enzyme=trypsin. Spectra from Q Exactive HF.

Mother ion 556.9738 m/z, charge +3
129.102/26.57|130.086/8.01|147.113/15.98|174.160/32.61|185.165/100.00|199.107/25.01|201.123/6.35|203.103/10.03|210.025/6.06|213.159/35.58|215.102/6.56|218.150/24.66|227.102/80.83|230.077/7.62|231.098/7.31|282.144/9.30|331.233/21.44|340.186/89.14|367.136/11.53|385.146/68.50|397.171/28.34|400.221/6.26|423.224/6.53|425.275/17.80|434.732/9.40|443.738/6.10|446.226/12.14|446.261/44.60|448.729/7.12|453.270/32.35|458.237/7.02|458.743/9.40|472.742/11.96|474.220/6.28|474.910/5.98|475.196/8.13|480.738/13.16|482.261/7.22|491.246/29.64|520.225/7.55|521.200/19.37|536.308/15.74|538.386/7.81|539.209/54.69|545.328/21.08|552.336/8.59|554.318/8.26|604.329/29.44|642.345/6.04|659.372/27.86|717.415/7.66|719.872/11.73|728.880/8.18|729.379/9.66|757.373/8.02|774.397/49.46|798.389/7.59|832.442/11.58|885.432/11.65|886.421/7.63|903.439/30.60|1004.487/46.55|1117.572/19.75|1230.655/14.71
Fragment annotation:
| m/z | ion |
|---|---|
| 129.102 | y1-18 |
| 130.086 | y1-17 |
| 147.113 | y1 |
| 185.165 | a2 |
| 199.107 | int PE-28 |
| 201.123 | y2-17 |
| 203.103 | int TE-28 |
| 213.159 | b2 |
| 215.102 | int VD |
| 218.150 | y2 |
| 227.102 | int PE |
| 230.077 | int DN |
| 231.098 | int TE |
| 331.233 | y3 |
| 340.186 | int PEL |
| 446.261 | y4 |
| 453.270 | int PELL |
| 545.328 | y5 |
| 552.336 | b5 |
| 554.318 | int PELLT |
| 642.345 | y6-17 |
| 659.372 | y6 |
| 719.872 | y13-18^2+ |
| 728.880 | y13^2+ |
| 729.379 | y13^2+ 13C |
| 757.373 | y7-17 |
| 774.397 | y7 |
| 885.432 | y8-18 |
| 886.421 | y8-17 |
| 903.439 | y8 |
| 1004.487 | y9 |
| 1117.572 | y10 |
| 1230.655 | y11 |
Match: LVPELLTEDNVDLAK
Match confidence: 0.99
Modified residues: none | Molecular formula: C74H125N17O26 | Theoretical neutral mass: 1667.8982 Da | Matched intensity: 63% | Measured neutral mass: 1667.900 Da | Order not fixed by the main ion series: L1-V2, P3-E4